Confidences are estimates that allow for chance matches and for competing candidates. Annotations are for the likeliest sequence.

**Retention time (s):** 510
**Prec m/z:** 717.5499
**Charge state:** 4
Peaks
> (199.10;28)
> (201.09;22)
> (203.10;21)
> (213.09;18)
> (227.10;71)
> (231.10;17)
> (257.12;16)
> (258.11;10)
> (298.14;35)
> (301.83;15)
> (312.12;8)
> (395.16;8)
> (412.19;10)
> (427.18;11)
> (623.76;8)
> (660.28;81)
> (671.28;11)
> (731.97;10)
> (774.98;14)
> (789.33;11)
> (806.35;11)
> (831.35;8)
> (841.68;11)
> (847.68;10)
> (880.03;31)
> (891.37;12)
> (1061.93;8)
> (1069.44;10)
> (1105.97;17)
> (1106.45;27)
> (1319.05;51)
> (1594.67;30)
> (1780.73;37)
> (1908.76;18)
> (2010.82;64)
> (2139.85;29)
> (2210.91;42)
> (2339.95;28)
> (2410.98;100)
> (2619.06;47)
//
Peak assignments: internal-EA 201.09 | a2 203.10 | b2-18 213.09 | internal-PE 227.10 | b2 231.10 | y2-18 257.12 | y2-17 258.11 | internal-PEA 298.14 | y3-17 395.16 | y3 412.19 | internal-PEAE 427.18 | y6-17 789.33 | y6 806.35 | y17-17^2 1061.93 | b10-18 1069.44 | y18^2 1105.97 | y22^2 1319.05 | y12 1594.67 | y14 1780.73 | y16 2010.82 | y17 2139.85 | y18 2210.91 | y19 2339.95 | y20 2410.98 | y22-18 2619.06
Candidate: ETPEAEAETEGEHQEHQEHQEHQQ
Confidence in the match: 0.90
Modifications: none
Share of listed intensity explained: 71%
Backbone bonds with an ion: 10 of 23
Protein: Single-stranded DNA-binding protein (SMACR_02284, A0A8S8ZKF1)
Position in protein: 136-159
Species: Sordaria macrospora
Precursor neutral mass: 2866.170 Da
Order not shown by the fragments: E1-T2, P3-E4, T9-E10, G11-E12, H13-E18, H19-E21, H22-Q24

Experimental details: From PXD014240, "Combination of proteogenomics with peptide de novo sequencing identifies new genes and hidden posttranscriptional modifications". The material is from Sordaria macrospora. Peptides were produced with trypsin as the protease.